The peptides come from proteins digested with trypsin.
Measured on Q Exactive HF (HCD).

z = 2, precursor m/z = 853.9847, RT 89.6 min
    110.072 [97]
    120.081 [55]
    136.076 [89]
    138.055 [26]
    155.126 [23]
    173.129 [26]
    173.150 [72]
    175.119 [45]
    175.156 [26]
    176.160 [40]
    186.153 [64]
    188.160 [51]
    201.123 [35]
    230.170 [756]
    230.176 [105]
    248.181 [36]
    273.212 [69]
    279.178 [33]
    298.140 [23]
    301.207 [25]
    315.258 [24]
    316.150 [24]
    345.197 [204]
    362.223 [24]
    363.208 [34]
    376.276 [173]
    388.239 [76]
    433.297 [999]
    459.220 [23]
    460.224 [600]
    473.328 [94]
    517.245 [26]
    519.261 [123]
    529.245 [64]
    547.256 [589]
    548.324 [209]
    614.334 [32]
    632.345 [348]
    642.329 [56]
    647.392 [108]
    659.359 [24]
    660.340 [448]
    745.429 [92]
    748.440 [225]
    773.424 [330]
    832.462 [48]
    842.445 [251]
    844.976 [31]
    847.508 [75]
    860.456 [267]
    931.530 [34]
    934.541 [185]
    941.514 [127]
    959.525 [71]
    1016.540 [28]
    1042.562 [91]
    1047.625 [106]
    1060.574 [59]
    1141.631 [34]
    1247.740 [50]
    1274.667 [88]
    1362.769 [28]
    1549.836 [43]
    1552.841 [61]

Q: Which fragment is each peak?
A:
| m/z | ion |
|---|---|
| 376.276 | y1 |
| 433.297 | y2 |
| 548.324 | y3 |
| 647.392 | y4 |
| 748.440 | y5 |
| 847.508 | y6 |
| 934.541 | y7 |
| 1047.625 | y8 |
| 1247.740 | y10 |
| 1362.769 | y11 |
| 345.197 | b1 |
| 460.224 | b2 |
| 547.256 | b3 |
| 660.340 | b4 |
| 773.424 | b5 |
| 860.456 | b6 |
| 959.525 | b7 |
| 1060.574 | b8 |
| 1274.667 | b10 |
| 529.245 | b3-18 |
| 642.329 | b4-18 |
| 842.445 | b6-18 |
| 941.514 | b7-18 |
| 1042.562 | b8-18 |
| 1141.631 | b9-18 |
| 519.261 | a3 |
| 632.345 | a4 |
| 745.429 | a5 |
| 832.462 | a6 |
| 931.530 | a7 |
| 844.976 | prec-18^2 |
| 173.129 | internal-SI-28 |
| 201.123 | internal-SI |
| 298.140 | internal-DSI-18 |
| 316.150 | internal-DSI |
| 230.170 | intact tag |

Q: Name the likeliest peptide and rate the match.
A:
1. (+229.16)-DDSILSVTVDGK(+229.16) | 99%